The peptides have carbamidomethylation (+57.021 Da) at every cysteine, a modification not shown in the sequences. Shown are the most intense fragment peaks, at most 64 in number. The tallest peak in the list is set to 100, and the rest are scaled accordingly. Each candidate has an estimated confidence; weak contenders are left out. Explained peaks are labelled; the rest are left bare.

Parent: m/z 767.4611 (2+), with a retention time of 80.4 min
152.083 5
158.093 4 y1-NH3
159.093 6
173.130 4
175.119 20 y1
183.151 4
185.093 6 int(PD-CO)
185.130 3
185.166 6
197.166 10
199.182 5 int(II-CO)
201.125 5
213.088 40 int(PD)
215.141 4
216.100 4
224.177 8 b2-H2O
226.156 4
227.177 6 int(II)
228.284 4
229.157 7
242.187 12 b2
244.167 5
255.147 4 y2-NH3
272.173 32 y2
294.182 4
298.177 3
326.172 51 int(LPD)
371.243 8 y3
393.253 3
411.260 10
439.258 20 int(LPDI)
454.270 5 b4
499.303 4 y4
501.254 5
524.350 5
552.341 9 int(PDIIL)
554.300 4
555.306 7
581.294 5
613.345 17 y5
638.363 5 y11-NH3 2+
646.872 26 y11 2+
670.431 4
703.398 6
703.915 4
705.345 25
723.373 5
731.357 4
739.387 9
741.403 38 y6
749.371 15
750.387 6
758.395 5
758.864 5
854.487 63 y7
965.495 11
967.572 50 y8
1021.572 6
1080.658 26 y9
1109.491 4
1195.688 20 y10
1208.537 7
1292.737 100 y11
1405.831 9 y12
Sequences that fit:
  KLPDIILQNQVPR (confidence 0.99)
Modified residues: none
Calculated mass: 1532.9039 Da
Cleavages seen: 12 of 12
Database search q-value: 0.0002
Protein: KETTIN (Bmkettin, Q8T103)
Location: 3925-3937
Observed mass: 1532.908 Da
Order taken from the database: none

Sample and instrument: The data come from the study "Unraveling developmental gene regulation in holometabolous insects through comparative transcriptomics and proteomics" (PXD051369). The sample derives from Bombyx mori. Recorded for this sample: material: whole animal; time: pupa, day 3 post-pupation; stage: pupa. Digest: trypsin. MS2 spectra: HCD, acquired on Orbitrap Exploris 480.